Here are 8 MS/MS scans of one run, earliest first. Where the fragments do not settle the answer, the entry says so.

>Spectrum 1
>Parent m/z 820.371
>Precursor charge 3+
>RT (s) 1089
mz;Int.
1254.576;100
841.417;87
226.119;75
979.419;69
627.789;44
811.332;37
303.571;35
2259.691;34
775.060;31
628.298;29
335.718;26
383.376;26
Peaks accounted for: 841.417 = y7; 1254.576 = y12; 627.789 = y12(2+); 811.332 = b8; 979.419 = b10 +PA; 226.119 = internal QP
Proposed peptide: GSGHSQEQPAPQPSGGDPNTPQER via the M+1 peak, 60%
Observed mass: 2458.091 Da (M+1 peak)

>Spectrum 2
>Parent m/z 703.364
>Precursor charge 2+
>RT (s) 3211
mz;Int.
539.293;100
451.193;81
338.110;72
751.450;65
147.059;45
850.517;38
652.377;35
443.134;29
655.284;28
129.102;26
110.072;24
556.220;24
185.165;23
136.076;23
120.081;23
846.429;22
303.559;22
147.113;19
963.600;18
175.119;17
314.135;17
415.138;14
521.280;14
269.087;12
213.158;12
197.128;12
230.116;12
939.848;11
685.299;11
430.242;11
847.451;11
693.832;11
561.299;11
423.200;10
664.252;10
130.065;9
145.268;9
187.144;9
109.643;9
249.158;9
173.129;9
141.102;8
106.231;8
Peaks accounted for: 147.113 = y1 +K; 539.293 = y5; 652.377 = y6 +L; 751.450 = y7 +V; 850.517 = y8 +V; 963.600 = y9 +L; 269.087 = b3 +N[Ammonia-loss]NG; 443.134 = b4 +C[Propionamide]; 556.220 = b5 +L; 655.284 = b6 +V; 129.102 = y1-18; 521.280 = y5-18; 415.138 = a4; 185.165 = internal LV-28; 213.158 = internal LV; 110.072 = Imm-H
Proposed peptide: N[Ammonia-loss]NGC[Propionamide]LVVLPGTHK, 35% or NN[Ammonia-loss]GC[Propionamide]LVVLPGTHK, 35%
Localization is not certain.
Observed mass: 1404.713 Da

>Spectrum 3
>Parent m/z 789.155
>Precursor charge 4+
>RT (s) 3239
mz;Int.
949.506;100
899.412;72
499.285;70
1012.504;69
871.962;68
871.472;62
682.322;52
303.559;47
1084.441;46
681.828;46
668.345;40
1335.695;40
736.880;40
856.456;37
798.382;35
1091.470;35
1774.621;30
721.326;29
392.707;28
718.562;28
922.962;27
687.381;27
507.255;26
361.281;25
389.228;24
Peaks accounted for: 499.285 = y5; 949.506 = y9; 1335.695 = y13; 668.345 = y13(2+); 736.880 = y14(2+) +H; 871.472 = y17(2+) +GLV; 798.382 = b7; 899.412 = b8 +T; 1012.504 = b9 +L
Proposed peptide: RPSLNDDTLNEGVGLVHPSTTAEHIPSPAK via the M+1 peak, 85%
Molecular formula: C135H218N40O47; Observed mass: 3152.591 Da (M+1 peak)

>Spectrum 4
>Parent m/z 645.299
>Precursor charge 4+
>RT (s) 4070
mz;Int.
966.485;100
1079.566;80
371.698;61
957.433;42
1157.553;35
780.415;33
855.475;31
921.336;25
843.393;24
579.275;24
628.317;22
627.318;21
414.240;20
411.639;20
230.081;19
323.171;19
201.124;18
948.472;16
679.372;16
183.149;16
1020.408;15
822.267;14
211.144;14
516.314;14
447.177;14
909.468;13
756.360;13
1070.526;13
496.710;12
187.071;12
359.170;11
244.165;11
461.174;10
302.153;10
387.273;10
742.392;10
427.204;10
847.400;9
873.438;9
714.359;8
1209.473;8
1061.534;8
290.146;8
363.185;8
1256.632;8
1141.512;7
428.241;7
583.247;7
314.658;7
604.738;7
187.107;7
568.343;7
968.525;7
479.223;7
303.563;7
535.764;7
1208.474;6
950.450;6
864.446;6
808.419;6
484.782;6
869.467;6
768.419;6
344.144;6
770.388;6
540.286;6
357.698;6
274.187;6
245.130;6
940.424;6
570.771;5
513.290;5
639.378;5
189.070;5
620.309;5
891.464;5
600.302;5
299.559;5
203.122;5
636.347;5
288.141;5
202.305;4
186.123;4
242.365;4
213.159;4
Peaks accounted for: 290.146 = y2 +DR; 427.204 = y3 +H; 540.286 = y4 +L; 627.318 = y5 +S; 756.360 = y6 +E; 843.393 = y7 +S; 957.433 = y8 +N; 479.223 = y8(2+); 1070.526 = y9 +L; 535.764 = y9(2+); 1157.553 = y10 +S; 579.275 = y10(2+); 1256.632 = y11 +V; 822.267 = b7; 411.639 = b7(2+); 921.336 = b8 +V; 461.174 = b8(2+); 1020.408 = b9 +V; 1208.474 = b11 +MG; 604.738 = b11(2+); 940.424 = y8-17; 570.771 = y10-17(2+); 620.309 = y11-17(2+); 770.388 = y14-18(2+); 302.153 = internal MGL; 628.317 = y5 M+1; 1209.473 = b11 M+1
Proposed peptide: YM[Oxidation]N[Deamidated]GHSDVVMGLVSLNSESLHDR via the M+1 peak, 90%
Molecular formula: C107H169N31O39S2; Observed mass: 2577.167 Da (M+1 peak)

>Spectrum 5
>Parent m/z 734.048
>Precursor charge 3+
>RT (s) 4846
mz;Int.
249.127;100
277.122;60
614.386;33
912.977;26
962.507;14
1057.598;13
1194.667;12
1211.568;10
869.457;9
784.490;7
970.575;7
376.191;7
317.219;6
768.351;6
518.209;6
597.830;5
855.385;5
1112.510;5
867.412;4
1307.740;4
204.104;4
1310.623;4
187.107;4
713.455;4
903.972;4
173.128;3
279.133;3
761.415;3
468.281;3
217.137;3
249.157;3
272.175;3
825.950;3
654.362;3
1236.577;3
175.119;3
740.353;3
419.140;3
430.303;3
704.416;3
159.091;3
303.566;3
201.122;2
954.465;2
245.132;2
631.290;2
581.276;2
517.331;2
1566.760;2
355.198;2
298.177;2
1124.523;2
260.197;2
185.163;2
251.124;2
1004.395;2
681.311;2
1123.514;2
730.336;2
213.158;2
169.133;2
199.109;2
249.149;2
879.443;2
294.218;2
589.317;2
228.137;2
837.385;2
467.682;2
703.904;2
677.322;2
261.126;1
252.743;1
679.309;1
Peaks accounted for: 260.197 = y2 +LK; 317.219 = y3 +G; 430.303 = y4 +L; 517.331 = y5 +S; 614.386 = y6 +P; 713.455 = y7 +V; 784.490 = y8 +A; 970.575 = y9 +W; 1057.598 = y10 +S; 1194.667 = y11 +H; 597.830 = y11(2+); 1307.740 = y12 +L; 703.904 = y13(2+) +V; 761.415 = y14(2+) +D; 825.950 = y15(2+) +E; 869.457 = y16(2+) +S; 912.977 = y17(2+) +S; 962.507 = y18(2+) +V; 277.122 = b2 +M[Dioxidation]L; 376.191 = b3 +V; 679.309 = b6 +SSE; 589.317 = y11-17(2+); 903.972 = y17-18(2+); 249.127 = a2; 173.128 = internal SL-28; 185.163 = internal LV-28; 187.107 = internal VS; 201.122 = internal SL; 213.158 = internal LV; 298.177 = internal PSL; 355.198 = internal AVPS; 419.140 = internal SSED; 468.281 = internal PSLGL; 159.091 = Imm-W
Proposed peptide: M[Dioxidation]LVSSEDVLHSWAVPSLGLK, 85%
Molecular formula: C98H158N24O31S; Observed mass: 2199.122 Da

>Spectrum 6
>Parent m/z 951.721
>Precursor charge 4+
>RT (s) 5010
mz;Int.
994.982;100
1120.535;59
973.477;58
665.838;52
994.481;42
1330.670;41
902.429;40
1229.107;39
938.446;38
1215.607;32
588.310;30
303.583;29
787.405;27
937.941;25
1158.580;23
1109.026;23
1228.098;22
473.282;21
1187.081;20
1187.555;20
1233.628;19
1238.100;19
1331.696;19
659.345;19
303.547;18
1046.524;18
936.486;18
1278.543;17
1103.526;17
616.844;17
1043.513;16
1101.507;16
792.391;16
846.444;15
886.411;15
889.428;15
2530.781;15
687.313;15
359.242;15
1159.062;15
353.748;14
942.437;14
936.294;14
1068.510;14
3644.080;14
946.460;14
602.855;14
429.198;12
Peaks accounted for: 359.242 = y3 +IAR; 473.282 = y4 +N; 588.310 = y5 +D; 659.345 = y6 +A; 787.405 = y7 +Q; 902.429 = y8 +D; 973.477 = y9 +A; 1120.535 = y10 +F; 1233.628 = y11 +L; 1330.670 = y12 +P; 665.838 = y12(2+); 886.411 = b9; 938.446 = b18(2+); 994.982 = b19(2+) +I; 1043.513 = b20(2+) +P; 1109.026 = b21(2+) +M; 1158.580 = b22(2+) +V; 1187.081 = b23(2+) +G; 1103.526 = y10-17; 1215.607 = y11-18; 1187.555 = b12-18
Proposed peptide: AFITHGGSN[Deamidated]GVYEAIYHGIPMVGTPLFADQADNIAR, 70%
Observed mass: 3802.855 Da

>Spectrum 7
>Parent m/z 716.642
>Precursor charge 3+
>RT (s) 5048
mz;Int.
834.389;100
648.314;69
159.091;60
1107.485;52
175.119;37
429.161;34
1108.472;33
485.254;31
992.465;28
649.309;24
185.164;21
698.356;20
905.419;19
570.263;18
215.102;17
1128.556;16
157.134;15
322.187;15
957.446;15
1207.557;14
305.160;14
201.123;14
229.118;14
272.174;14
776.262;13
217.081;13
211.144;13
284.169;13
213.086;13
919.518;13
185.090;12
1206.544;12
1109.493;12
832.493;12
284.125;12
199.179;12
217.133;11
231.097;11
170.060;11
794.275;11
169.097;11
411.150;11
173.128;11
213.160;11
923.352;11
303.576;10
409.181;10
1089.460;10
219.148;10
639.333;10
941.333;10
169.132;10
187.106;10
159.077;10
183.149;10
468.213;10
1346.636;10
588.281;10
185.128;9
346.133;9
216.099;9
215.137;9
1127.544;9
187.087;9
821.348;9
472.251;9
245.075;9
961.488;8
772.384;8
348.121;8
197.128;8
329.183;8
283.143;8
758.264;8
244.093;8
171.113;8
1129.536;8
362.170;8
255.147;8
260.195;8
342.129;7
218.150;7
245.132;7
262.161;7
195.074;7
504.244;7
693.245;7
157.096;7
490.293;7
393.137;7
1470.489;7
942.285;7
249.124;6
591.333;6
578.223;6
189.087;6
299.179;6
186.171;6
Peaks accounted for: 175.119 = y1 +R; 322.187 = y2 +F; 485.254 = y3 +Y; 648.314 = y4 +Y; 834.389 = y5 +W; 905.419 = y6 +A; 992.465 = y7 +S; 1107.485 = y8 +D; 1206.544 = y9 +V; 231.097 = b2 +ET; 578.223 = b5 +DTM; 693.245 = b6 +D; 794.275 = b7 +T; 305.160 = y2-17; 409.181 = y5-17(2+); 1089.460 = y8-18; 213.086 = b2-18; 429.161 = b4-18; 776.262 = b7-18; 923.352 = b8-18; 159.077 = internal SA; 187.106 = internal VD-28; 189.087 = internal TD-28; 215.102 = internal VD; 217.081 = internal TD; 249.124 = internal TF; 348.121 = internal DTM; 362.170 = internal FVD; 159.091 = Imm-W; 1207.557 = y9 M+1
Proposed peptide: ETDTMDTFVDSAWYYFR via the M+1 peak, 99%
Molecular formula: C98H131N21O32S; Observed mass: 2146.904 Da (M+1 peak)

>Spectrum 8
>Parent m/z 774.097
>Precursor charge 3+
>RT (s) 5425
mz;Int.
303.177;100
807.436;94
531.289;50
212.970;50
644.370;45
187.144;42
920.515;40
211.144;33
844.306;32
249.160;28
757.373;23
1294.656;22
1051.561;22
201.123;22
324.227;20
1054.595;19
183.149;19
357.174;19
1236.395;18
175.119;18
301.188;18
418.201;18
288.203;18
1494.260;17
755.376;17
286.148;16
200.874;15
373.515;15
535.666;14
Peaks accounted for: 175.119 = y1 +R; 303.177 = y2 +Q; 418.201 = y3 +D; 531.289 = y4 +L; 644.370 = y5 +I; 807.436 = y6 +Y; 920.515 = y7 +L; 1051.561 = y8 +M; 1294.656 = y11 +GGE; 286.148 = y2-17; 187.144 = a2; 183.149 = internal LP-28; 211.144 = internal LP; 324.227 = internal LPL; 357.174 = internal LDQ
Proposed peptide: TLPLLFLNLGGEMLYILDQR via the M+1 peak, 85%
Molecular formula: C108H175N25O29S; Observed mass: 2319.269 Da (M+1 peak)

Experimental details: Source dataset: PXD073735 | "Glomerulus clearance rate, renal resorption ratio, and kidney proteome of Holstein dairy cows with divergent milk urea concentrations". The biological material was derived from Bos taurus. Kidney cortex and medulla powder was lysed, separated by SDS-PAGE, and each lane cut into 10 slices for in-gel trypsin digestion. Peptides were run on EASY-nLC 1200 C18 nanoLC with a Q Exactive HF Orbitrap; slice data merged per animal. Conditions of this sample: strain: German Holstein; material: kidney cortex and medulla; medium: total mixed ration, 15% crude protein. The enzyme used for digestion was trypsin. The instrument in this experiment was Q Exactive HF.